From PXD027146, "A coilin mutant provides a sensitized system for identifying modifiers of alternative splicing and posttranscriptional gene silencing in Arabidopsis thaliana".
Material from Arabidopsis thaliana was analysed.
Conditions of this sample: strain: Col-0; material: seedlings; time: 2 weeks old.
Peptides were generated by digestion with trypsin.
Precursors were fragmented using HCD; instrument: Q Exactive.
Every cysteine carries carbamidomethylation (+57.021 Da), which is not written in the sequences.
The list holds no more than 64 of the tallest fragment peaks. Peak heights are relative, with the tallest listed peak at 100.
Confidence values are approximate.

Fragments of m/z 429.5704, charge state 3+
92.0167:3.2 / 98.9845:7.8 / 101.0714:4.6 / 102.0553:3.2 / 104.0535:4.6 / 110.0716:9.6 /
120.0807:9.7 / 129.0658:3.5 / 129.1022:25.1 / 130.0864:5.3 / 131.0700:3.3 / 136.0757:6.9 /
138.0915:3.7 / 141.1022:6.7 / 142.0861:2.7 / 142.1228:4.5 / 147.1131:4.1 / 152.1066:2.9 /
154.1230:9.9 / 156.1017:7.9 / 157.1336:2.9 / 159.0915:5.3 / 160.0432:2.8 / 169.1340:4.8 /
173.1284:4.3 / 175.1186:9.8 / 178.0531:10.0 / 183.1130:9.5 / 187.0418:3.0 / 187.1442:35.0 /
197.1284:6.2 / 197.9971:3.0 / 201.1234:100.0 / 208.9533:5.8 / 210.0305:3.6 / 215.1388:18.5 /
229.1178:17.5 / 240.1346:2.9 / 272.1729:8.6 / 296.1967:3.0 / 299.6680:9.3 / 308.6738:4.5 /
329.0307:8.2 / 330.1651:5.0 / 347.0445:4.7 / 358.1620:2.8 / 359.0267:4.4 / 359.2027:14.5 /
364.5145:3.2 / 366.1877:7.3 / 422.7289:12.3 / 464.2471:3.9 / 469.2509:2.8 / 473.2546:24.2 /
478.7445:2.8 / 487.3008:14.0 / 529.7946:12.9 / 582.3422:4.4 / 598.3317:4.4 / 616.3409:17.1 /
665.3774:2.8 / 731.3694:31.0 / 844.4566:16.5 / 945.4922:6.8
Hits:
#1 DLLTLDEKSPR | 99%
Modified residues: none
Elemental formula: C55H95N15O20
Precursor error: +1.2 ppm
Measured neutral mass: 1285.689 Da
Order not shown by the fragments: D1-L2
Peak labels:
92.0167:3.2 [?] / 98.9845:7.8 [?] / 101.0714:4.6 [?] / 102.0553:3.2 [imm E] / 104.0535:4.6 [?] / 110.0716:9.6 [?] /
120.0807:9.7 [?] / 129.0658:3.5 [?] / 129.1022:25.1 [?] / 130.0864:5.3 [?] / 131.0700:3.3 [?] / 136.0757:6.9 [?] /
138.0915:3.7 [?] / 141.1022:6.7 [?] / 142.0861:2.7 [?] / 142.1228:4.5 [?] / 147.1131:4.1 [?] / 152.1066:2.9 [?] /
154.1230:9.9 [?] / 156.1017:7.9 [?] / 157.1336:2.9 [?] / 159.0915:5.3 [?] / 160.0432:2.8 [?] / 169.1340:4.8 [?] /
173.1284:4.3 [?] / 175.1186:9.8 [y1] / 178.0531:10.0 [?] / 183.1130:9.5 [?] / 187.0418:3.0 [?] / 187.1442:35.0 [int(LT-CO)] /
197.1284:6.2 [int(LT-H2O)] / 197.9971:3.0 [?] / 201.1234:100.0 [a2] / 208.9533:5.8 [?] / 210.0305:3.6 [?] / 215.1388:18.5 [int(LT)] /
229.1178:17.5 [b2] / 240.1346:2.9 [?] / 272.1729:8.6 [y2] / 296.1967:3.0 [?] / 299.6680:9.3 [y5-H2O++] / 308.6738:4.5 [y5++] /
329.0307:8.2 [?] / 330.1651:5.0 [int(TLD)] / 347.0445:4.7 [?] / 358.1620:2.8 [int(LDE)] / 359.0267:4.4 [?] / 359.2027:14.5 [y3] /
364.5145:3.2 [?] / 366.1877:7.3 [y6++] / 422.7289:12.3 [y7++] / 464.2471:3.9 [y8-H2O++] / 469.2509:2.8 [?] / 473.2546:24.2 [y8++] /
478.7445:2.8 [?] / 487.3008:14.0 [y4] / 529.7946:12.9 [y9++] / 582.3422:4.4 [?] / 598.3317:4.4 [y5-H2O] / 616.3409:17.1 [y5] /
665.3774:2.8 [?] / 731.3694:31.0 [y6] / 844.4566:16.5 [y7] / 945.4922:6.8 [y8]